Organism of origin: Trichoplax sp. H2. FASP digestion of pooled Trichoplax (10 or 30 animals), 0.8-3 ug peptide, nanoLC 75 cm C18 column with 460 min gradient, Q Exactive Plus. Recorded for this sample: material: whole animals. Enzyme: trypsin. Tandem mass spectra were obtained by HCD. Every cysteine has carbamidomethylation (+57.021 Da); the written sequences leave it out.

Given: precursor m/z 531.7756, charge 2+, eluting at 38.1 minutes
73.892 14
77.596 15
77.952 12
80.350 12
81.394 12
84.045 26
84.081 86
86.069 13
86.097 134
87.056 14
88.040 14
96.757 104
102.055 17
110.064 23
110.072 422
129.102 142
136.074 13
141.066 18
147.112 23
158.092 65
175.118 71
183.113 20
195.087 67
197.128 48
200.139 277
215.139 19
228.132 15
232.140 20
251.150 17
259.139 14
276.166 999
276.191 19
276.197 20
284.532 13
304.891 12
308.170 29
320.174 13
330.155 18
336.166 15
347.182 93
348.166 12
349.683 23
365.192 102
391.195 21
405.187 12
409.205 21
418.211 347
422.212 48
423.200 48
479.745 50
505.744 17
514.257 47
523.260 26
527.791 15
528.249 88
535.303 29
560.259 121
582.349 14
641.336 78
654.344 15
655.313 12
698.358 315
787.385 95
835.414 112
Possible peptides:
1. NLHGLHDTR - confident, 99%
Chemical formula: C44H71N17O14; Monoisotopic mass: 1061.5366 Da; Explained intensity: 78%; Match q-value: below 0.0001; Measured neutral mass: 1061.537 Da; Order taken from the database: N1-L2
Assigned peaks:
276.166  y2
110.072  imm(H)
418.211  y7++
698.358  y6
200.139  a2
86.097  imm(L/I)
835.414  y7
365.192  b3
787.385  b7
347.182  b3-H2O
528.249  y4
641.336  y5
175.118  y1
195.087  HG internal
158.092  y1-NH3
423.200  GLHD internal
422.212  b4
535.303  b5
308.170  LHG internal
523.260  parent-NH3++
349.683  y6++
391.195  y3
409.205  y7-H2O++
251.150  LH internal
654.344  b6-H2O
228.132  b2
259.139  y2-NH3
88.040  imm(D)
87.056  a1
405.187  b4-NH3
348.166  b3-NH3